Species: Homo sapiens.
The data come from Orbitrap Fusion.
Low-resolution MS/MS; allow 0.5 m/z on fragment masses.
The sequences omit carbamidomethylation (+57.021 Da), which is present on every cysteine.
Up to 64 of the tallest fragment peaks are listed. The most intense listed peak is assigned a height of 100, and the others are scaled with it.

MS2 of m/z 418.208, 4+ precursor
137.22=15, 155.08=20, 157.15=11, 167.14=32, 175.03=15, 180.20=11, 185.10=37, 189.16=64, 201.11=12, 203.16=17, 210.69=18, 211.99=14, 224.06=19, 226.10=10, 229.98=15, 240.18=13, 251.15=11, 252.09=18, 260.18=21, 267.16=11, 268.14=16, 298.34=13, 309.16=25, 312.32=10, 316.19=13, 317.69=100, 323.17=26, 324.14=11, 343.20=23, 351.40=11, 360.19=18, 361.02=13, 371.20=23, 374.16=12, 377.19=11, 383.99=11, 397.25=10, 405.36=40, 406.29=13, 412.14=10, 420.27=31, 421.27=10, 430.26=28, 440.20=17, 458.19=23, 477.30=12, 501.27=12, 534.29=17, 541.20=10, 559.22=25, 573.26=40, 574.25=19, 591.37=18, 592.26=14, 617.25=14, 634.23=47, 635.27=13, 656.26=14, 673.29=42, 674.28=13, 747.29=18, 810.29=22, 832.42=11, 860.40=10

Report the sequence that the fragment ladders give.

From precursor m/z 418.208 and charge 4+, the neutral mass comes to 1668.803 Da.

With water plus a proton (19.018) as the starting point, the y ladder from the C-terminus reads:
y? 185.10: +166.08 = a gap (residues unknown)
y? 316.19: +131.09 = M
y? 430.26: +114.07 = N
y? 559.22: +128.96 = E
y? 673.29: +114.07 = N
y? 810.29: +137.00 = H
From the end of the y ladder to the whole peptide (MH+): 859.52 = a gap (residues unknown)

b series | from N-terminus | start H+ (1.007):
b? 268.14: +267.13 = a gap (residues unknown)
b? 634.23: +366.09 = a gap (residues unknown)
b? 747.29: +113.06 = L/I
b? 860.40: +113.11 = L/I

That gives [267.13 Da][366.09 Da]LLHNENM[166.08 Da]; these steps do not settle the rest. Each L may be isoleucine.

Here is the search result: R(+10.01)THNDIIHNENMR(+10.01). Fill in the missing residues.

The gap of 267.13 is R(+10.01)T, calculated 267.157.
The gap of 366.09 is HND, calculated 366.129.
The gap of 166.08 is R(+10.01), calculated 166.109.
Whole peptide: calculated 1668.802 Da, measured 1668.803.

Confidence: near certain
Marked peaks: y1-H2O (167.14); y1 (185.10); b3++ (203.16); a2 (240.18); b4++ (260.18); b2 (268.14); y2 (316.19); b5++ (317.69); b6++ (374.16); a3 (377.19); y6++ or b3 (405.36); y3-H2O (412.14); y3 (430.26); b4-H2O (501.27); y4-H2O (541.20); y4 (559.22); b5-NH3 (617.25); b5 (634.23); b5 M+1 (635.27); y5-NH3 (656.26); y5 (673.29); y5 M+1 (674.28); b6 (747.29); y6 (810.29); b7 (860.40)